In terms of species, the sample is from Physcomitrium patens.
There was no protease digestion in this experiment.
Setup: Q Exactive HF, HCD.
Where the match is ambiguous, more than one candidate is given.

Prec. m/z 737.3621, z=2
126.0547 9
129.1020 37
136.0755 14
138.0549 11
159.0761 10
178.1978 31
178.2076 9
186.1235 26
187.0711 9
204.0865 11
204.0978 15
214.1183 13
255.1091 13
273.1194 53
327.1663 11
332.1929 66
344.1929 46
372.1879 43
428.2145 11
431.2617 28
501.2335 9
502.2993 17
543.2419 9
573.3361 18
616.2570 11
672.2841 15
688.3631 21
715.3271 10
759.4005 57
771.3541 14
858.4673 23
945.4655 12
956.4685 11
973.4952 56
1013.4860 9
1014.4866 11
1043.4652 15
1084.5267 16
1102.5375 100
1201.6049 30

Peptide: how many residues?
Residues: 15.

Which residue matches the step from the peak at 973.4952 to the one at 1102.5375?
The two peaks differ by 129.0423; this matches glutamate (E), residue mass 129.0426.

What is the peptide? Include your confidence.
ASNVEDVADAAVKNA
Confidence in the match: almost certain, 99%

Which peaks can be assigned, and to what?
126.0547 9 ?
129.1020 37 ?
136.0755 14 ?
138.0549 11 ?
159.0761 10 b2
178.1978 31 ?
178.2076 9 ?
186.1235 26 NV-CO internal
187.0711 9 y2-NH3
204.0865 11 ?
204.0978 15 y2
214.1183 13 NV internal
255.1091 13 b3-H2O
273.1194 53 b3
327.1663 11 ?
332.1929 66 y3
344.1929 46 a4
372.1879 43 b4
428.2145 11 ?
431.2617 28 y4
501.2335 9 b5
502.2993 17 y5
543.2419 9 ?
573.3361 18 y6
616.2570 11 b6
672.2841 15 ?
688.3631 21 y7
715.3271 10 b7
759.4005 57 y8
771.3541 14 ?
858.4673 23 y9
945.4655 12 ?
956.4685 11 y10-NH3
973.4952 56 y10
1013.4860 9 ?
1014.4866 11 ?
1043.4652 15 b11
1084.5267 16 y11-H2O
1102.5375 100 y11
1201.6049 30 y12

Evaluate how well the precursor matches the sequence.
Calculation gives m/z 737.3626, hence an error of -0.7 ppm.

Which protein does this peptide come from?
Uncharacterized protein (LOC112272658, A0A2K1IX92), residues 146 to 160.